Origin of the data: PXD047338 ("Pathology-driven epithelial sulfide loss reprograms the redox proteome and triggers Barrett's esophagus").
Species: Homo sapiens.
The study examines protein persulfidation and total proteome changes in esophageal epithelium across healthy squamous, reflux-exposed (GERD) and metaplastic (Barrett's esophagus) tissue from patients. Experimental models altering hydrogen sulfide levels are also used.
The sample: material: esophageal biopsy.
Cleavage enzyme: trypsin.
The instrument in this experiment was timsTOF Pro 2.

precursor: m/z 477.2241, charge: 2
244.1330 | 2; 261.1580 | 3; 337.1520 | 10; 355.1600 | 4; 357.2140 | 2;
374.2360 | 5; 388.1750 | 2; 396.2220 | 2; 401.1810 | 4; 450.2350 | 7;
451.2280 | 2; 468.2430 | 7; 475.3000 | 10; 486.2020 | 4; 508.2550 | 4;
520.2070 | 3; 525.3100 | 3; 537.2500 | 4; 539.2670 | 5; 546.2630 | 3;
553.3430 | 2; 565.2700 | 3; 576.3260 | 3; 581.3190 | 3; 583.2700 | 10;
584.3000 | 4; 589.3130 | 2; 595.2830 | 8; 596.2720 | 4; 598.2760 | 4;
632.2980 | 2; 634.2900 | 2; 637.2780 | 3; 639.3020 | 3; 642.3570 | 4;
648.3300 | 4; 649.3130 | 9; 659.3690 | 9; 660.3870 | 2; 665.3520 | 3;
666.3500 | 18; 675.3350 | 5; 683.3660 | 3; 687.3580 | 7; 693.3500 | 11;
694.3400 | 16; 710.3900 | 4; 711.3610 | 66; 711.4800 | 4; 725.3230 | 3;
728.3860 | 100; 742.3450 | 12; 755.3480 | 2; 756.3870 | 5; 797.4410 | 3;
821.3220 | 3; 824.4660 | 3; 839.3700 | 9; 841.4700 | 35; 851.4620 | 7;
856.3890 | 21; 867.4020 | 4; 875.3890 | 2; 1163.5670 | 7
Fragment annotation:
- 451.2280: y3
- 508.2550: y4
- 595.2830: y5
- 742.3450: y6
- 856.3890: y7
- 725.3230: y6-NH3
- 839.3700: y7-NH3
- 486.2020: b5-NH3
Likeliest peptide: PNFSGNW[+3.9949]K (outside chance)